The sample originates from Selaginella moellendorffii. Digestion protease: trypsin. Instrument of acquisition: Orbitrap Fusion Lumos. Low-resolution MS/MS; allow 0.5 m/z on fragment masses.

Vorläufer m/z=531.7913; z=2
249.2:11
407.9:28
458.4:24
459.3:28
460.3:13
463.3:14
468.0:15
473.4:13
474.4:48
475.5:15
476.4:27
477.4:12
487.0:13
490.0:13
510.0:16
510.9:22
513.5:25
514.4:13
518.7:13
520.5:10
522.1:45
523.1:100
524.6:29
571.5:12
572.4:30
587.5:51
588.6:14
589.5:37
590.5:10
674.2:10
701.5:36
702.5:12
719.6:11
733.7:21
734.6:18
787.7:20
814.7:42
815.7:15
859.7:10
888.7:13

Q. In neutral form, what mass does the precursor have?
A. 1061.568 Da, from (m/z − 1.00728) × 2.

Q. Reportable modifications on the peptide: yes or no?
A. No, nothing to report.

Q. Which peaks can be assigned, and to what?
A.
  459.3 y_3+
  572.4 y_4+
  701.5 y_5+
  814.7 y_6+
  407.9 y_6++
  458.4 y_7++
  249.2 b_2+
  888.7 b_7+
  473.4 b_4-H2O+
  523.1 precursor-H2O++
  702.5 y_5+ iso1
  815.7 y_6+ iso1

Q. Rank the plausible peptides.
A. FTIEIFHR
Confidence: firm, 99%

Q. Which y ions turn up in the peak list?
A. y3, y4, y5, y6 and y7.

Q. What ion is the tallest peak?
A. That's precursor-H2O++ at m/z 523.1, in other words the whole peptide after loss of water.

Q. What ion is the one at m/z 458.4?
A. m/z 458.4 is y_7++: the last 7 residues (TIEIFHR), charge 2+.

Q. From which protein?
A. C2 domain-containing protein (SELMODRAFT_443351, D8S0M5), residues 73 to 80.